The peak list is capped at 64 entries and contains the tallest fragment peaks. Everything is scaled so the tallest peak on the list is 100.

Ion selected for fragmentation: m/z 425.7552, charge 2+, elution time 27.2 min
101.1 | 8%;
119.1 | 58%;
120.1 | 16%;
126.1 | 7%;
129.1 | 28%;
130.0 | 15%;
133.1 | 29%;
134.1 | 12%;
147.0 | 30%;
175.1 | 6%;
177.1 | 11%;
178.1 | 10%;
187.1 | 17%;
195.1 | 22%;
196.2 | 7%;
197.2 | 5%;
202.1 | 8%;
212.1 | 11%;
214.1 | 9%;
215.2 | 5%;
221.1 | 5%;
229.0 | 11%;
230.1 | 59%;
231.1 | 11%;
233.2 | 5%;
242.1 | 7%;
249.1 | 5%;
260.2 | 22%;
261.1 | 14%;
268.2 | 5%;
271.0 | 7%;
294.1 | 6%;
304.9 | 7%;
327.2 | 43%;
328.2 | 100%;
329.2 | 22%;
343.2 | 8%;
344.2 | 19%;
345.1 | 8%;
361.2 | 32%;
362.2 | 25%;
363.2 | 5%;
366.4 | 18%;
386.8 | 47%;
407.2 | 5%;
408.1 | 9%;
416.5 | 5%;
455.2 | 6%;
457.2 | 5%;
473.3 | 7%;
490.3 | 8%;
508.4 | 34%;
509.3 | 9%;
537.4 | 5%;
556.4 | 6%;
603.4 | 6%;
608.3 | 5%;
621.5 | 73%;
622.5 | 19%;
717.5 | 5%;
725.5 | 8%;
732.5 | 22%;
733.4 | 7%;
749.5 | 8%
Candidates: {"TQIFTLK": "99%"}
Mods: none | Formula: C40H67N9O11 | Monoisotopic mass: 849.4960 Da | Share of listed intensity explained: 37% | Bond coverage: 6 of 6 | Protein: Protein tyrosine phosphatase (Ccel_0258, B8I565) | Residues: 114-120 | Neutral mass: 849.496 Da | Order taken from the database: none
Peak labels: {"imm. F": 120.1, "y1-H2O": 129.1, "y1": 147.0, "a2": 202.1, "b2-H2O": 212.1, "b2": 230.1, "y2-H2O": 242.1, "y2": 260.2, "y3-NH3": 344.2, "y3": 361.2, "b4-NH3": 473.3, "y4": 508.4, "y4 isotope": 509.3, "y5-H2O": 603.4, "y5": 621.5, "y5 isotope": 622.5, "y6": 749.5}

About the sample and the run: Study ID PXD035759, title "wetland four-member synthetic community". Conditions of this sample: organism: Ruminiclostridium cellulolyticum + Desulfovibrio vulgaris + Methanospirillum hungatei + Methanosaeta concilii; strain: H10 + Hildenborough + JF-1 + GP6; material: cells (quad-culture cell pellet); medium: modified VM medium with 10 g/L cellulose. Digestion: trypsin. Tandem mass spectra were obtained on LTQ Orbitrap Elite by means of HCD fragmentation. Fragment tolerance: 0.5 m/z.